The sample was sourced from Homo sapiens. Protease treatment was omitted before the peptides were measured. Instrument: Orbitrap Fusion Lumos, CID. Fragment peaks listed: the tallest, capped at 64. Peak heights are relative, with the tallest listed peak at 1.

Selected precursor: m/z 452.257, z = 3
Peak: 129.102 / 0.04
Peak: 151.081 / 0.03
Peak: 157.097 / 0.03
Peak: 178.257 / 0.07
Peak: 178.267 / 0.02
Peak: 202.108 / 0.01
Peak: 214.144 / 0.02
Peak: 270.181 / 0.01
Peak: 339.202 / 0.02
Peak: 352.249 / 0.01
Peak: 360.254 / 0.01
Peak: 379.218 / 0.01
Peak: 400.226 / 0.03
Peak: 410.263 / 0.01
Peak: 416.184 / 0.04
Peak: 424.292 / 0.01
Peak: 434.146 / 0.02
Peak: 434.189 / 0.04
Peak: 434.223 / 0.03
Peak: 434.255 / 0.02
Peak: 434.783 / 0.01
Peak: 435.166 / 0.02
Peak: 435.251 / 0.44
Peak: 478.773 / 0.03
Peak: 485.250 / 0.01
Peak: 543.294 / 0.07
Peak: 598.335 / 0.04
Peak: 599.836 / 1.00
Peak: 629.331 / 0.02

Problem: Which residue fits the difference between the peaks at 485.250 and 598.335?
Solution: The spacing of 113.085 matches leucine or isoleucine (L/I), whose residue mass is 113.084.

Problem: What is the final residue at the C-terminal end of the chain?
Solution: It is tyrosine (Y).

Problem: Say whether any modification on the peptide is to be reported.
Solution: None to report.

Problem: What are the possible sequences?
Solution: GVLEMVKIFRY (very high)

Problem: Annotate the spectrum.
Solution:
485.250,y(3)
598.335,y(4)
478.773,y(7)++
543.294,y(8)++
599.836,y(9)++
400.226,y(9)+++
157.097,b(2)
270.181,b(3)
629.331,b(6)
379.218,b(7)++
129.102,a(2)